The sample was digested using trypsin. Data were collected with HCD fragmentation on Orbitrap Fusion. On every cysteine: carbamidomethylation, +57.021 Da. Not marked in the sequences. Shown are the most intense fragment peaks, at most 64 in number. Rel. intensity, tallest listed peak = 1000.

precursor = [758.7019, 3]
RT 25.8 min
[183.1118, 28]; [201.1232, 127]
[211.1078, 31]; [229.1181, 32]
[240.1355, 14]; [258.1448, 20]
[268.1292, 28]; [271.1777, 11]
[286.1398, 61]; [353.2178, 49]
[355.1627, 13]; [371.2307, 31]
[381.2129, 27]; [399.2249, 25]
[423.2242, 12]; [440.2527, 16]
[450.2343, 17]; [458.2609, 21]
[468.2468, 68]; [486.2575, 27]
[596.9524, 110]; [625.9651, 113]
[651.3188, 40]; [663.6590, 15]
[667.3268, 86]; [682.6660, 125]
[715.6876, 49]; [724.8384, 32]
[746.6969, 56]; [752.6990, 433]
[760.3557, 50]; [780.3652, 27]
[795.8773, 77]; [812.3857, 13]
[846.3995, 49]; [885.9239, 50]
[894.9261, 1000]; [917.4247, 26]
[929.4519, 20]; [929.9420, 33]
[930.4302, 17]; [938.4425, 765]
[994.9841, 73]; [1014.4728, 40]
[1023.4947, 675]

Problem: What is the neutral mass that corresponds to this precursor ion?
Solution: Neutral mass = 3 × (m/z − 1.00728) = 2273.084 Da.

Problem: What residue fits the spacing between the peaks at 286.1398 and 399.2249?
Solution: Measured gap 113.0851 versus residue mass 113.0841: a match to leucine or isoleucine (L/I).

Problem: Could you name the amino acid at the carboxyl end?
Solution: Arginine, i.e. R.

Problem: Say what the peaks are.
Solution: 651.32 (y6) | 780.37 (y7) | 917.42 (y8) | 1014.47 (y9) | 667.33 (y11(2+)) | 724.84 (y12(2+)) | 760.36 (y13(2+)) | 795.88 (y14(2+)) | 846.40 (y15(2+)) | 894.93 (y16(2+)) | 938.44 (y17(2+)) | 994.98 (y18(2+)) | 663.66 (y18(3+)) | 1023.49 (y19(2+)) | 682.67 (y19(3+)) | 715.69 (y20(3+)) | 229.12 (b2) | 286.14 (b3) | 399.22 (b4) | 486.26 (b5) | 812.39 (b15(2+)) | 885.92 (b16(2+)) | 929.45 (b17(2+)) | 211.11 (b2-18) | 268.13 (b3-18) | 381.21 (b4-18) | 468.25 (b5-18) | 201.12 (a2) | 258.14 (a3) | 371.23 (a4) | 458.26 (a5) | 752.70 (precursor-18(3+))

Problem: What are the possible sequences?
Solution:
  EVGLSPTAADRYPHEFSGGQR (0.99)